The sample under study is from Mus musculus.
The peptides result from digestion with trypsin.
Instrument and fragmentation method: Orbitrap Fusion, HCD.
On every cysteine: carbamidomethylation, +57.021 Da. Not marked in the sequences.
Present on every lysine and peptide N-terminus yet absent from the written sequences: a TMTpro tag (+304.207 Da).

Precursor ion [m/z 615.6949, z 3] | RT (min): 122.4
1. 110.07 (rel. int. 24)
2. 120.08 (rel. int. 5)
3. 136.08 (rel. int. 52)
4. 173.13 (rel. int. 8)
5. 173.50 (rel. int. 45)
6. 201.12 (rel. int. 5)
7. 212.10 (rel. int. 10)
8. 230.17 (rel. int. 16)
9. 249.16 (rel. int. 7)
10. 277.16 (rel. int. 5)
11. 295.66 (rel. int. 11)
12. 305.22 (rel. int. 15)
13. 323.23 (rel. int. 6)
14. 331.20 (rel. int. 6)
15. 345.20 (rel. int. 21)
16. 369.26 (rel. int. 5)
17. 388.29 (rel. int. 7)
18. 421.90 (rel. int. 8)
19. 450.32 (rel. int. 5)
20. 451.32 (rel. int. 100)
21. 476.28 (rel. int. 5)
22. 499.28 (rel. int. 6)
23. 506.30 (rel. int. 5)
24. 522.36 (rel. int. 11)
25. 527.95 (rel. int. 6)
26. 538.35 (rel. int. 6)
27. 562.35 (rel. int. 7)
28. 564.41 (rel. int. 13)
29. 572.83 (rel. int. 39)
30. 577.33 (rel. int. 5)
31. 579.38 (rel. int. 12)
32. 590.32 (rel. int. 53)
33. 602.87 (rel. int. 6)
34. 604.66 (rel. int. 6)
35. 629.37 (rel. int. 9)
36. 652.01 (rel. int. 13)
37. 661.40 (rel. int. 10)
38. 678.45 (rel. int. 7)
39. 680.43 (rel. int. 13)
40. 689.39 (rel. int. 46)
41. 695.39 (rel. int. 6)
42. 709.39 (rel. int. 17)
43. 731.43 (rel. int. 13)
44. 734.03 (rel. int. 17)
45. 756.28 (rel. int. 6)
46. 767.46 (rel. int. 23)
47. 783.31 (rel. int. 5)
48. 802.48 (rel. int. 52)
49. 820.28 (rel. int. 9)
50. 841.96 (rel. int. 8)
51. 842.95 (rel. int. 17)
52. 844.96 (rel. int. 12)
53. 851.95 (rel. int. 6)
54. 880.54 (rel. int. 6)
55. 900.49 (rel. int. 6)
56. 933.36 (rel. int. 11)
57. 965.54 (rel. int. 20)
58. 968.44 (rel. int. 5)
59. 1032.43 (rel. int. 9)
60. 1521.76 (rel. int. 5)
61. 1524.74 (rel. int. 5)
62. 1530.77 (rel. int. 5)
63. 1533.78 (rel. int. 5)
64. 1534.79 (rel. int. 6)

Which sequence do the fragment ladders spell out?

Since the precursor at m/z 615.6949 has charge 3+, its neutral mass is 1844.063 Da.

Beginning at water plus a proton (19.018), read the y ions from the C-terminus:
y1 451.32: +432.30 = K(+304.21)
y2 579.38: +128.06 = Q
y3 680.43: +101.05 = T
y4 767.46: +87.03 = S
y5 880.54: +113.08 = L/I
Final y -> MH+: 964.53 = a gap (residues unknown)

Start at 1.007 (a proton) and follow the b series from the N-terminus:
b2 476.28: +475.27 = a gap (could be G + N, after taking off the terminal +304.21, in either order)
b3 590.32: +114.04 = N
b4 689.39: +99.07 = V
b5 802.48: +113.09 = L/I
b6 965.54: +163.06 = Y

The steps fix (475.27 Da)NVLYLSTQK, where a mass stands for residues that they leave open. I and L are not distinguished.

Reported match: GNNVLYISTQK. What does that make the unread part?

475.27 Da is [TMTpro]-GN, whose residues add up to 475.272.
Total: 1844.065 Da calculated, 1844.063 Da from the precursor.

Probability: 99%
Identified fragments: immonium Y 136.08, int IS-CO 173.13, int IS 201.12, int LY-CO 249.16, int LY 277.16, whole tag 305.22, y1 451.32, b2 476.28, y2-NH3 562.35, y2 579.38, b3 590.32, y3 680.43, b4 689.39, y4 767.46, b5 802.48, y5 880.54, b6 965.54